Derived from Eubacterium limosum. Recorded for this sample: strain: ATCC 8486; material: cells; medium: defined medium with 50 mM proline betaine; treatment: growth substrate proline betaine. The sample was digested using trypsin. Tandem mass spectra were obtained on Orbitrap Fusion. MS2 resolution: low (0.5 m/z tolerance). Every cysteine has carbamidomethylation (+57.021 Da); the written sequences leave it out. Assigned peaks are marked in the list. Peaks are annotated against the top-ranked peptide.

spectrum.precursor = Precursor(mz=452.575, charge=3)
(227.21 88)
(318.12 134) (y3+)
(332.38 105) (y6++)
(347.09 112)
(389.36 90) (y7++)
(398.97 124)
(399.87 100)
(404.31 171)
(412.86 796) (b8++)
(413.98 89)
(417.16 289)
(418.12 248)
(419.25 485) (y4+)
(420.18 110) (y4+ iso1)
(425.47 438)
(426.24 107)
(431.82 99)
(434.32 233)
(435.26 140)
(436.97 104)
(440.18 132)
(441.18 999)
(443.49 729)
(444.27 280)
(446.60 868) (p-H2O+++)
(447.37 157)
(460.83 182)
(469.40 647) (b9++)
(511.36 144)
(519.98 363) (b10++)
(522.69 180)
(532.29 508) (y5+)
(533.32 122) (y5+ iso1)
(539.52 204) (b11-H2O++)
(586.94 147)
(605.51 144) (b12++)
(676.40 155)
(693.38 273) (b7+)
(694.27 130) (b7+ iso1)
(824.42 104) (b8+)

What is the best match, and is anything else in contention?
HIASLGNMLTGNK
Assignment confidence: high

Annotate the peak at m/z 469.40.
The peak at m/z 469.40 is the ion b9++, which here means the first 9 residues (HIASLGNML), charge 2+.

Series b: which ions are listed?
b7, b8, b9, b10 and b12.

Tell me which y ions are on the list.
y3, y4, y5, y6 and y7.